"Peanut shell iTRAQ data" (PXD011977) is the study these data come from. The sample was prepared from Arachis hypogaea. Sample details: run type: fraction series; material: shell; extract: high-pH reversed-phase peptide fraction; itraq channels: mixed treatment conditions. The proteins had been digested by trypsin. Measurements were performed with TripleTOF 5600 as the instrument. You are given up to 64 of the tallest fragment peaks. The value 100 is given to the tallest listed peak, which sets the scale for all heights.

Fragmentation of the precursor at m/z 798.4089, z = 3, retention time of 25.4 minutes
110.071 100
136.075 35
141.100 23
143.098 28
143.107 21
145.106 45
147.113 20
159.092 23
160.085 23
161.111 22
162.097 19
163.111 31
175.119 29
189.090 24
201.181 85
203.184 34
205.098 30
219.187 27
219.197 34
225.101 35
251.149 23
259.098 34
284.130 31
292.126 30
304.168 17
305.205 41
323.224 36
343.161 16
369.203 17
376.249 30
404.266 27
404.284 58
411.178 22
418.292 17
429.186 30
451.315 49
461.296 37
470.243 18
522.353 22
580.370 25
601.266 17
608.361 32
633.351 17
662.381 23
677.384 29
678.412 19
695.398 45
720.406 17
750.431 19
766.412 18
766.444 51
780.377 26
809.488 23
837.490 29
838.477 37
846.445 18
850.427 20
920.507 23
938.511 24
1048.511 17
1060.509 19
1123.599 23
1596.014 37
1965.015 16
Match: [+304.2054]-VGFSAATGQQFQSHTLHSW (0.99)
Formula: C101[13C]7H157N30[15N]O31; Mass error: +7.6 ppm; Bonds covered: 12 of 18; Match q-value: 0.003; Measured neutral mass: 2392.205 Da
Annotated peaks: 205.098 y1+, 292.126 y2+, 429.186 y3+, 780.377 y6+, 404.284 b1+, 461.296 b2+, 608.361 b3+, 695.398 b4+, 766.444 b5+, 837.490 b6+, 938.511 b7+, 1123.599 b9+, 1965.015 b16+, 411.178 y3-H2O+, 677.384 b4-H2O+, 920.507 b7-H2O+, 580.370 a3+, 110.071 imm. H, 159.092 imm. W